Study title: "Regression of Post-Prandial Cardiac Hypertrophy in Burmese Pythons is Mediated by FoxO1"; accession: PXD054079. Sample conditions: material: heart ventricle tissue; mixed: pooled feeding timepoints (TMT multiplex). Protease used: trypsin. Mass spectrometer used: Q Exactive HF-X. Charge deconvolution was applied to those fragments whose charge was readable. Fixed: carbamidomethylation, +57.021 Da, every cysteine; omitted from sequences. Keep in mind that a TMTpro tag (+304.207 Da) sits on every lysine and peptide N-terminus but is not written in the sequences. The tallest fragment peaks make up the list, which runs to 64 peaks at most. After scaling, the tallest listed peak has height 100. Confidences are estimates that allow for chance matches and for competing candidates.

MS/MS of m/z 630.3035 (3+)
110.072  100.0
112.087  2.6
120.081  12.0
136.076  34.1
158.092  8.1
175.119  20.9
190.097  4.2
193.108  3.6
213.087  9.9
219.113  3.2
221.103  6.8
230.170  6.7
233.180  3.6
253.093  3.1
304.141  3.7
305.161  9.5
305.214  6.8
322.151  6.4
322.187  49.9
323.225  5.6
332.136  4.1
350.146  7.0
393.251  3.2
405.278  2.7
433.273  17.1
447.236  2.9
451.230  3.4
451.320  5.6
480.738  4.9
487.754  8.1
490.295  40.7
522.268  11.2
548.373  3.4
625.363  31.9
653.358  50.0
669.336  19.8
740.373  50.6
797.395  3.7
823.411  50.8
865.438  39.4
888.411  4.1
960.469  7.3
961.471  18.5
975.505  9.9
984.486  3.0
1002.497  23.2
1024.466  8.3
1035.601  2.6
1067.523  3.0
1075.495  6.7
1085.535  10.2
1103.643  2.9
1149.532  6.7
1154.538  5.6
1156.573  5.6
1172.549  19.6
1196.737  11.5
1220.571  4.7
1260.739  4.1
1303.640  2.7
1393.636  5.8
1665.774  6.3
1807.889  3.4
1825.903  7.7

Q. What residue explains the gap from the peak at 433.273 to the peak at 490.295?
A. Gap 57.022: glycine (G), residue mass 57.021.

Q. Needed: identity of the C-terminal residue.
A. R, that is, arginine.

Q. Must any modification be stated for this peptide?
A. Yes (oxidation on M7).

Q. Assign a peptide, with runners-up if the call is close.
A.
1. QGYPDHM[+15.9949]AFAEFR [99%]

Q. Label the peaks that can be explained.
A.
m/z 110.072: immonium H
m/z 112.087: immonium R-NH3
m/z 120.081: immonium F
m/z 136.076: immonium Y
m/z 158.092: y1-NH3
m/z 175.119: y1
m/z 213.087: int PD
m/z 219.113: int AF
m/z 253.093: int DH
m/z 305.161: y2-NH3
m/z 305.214: tag ion
m/z 322.187: y2
m/z 350.146: int PDH
m/z 405.278: a1
m/z 433.273: b1
m/z 451.230: y3
m/z 490.295: b2
m/z 522.268: y4
m/z 625.363: a3
m/z 653.358: b3
m/z 669.336: y5
m/z 740.373: y6
m/z 823.411: y7-CH4SO
m/z 865.438: b5
m/z 960.469: y8-CH4SO
m/z 984.486: b6-H2O
m/z 1002.497: b6
m/z 1024.466: y8
m/z 1075.495: y9-CH4SO
m/z 1085.535: b7-CH4SO
m/z 1149.532: b7
m/z 1156.573: b8-CH4SO
m/z 1172.549: y10-CH4SO
m/z 1220.571: b8
m/z 1303.640: b9-CH4SO

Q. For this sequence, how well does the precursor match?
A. The error is -0.6 ppm relative to the theoretical m/z of 630.3039.

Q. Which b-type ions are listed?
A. b1, b2, b3, b5, b6, b7 and b8.

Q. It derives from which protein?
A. Unconventional myosin-XVIIIa isoform X1 (MYO18A, A0A9F5J1H4), residues 1122 to 1134.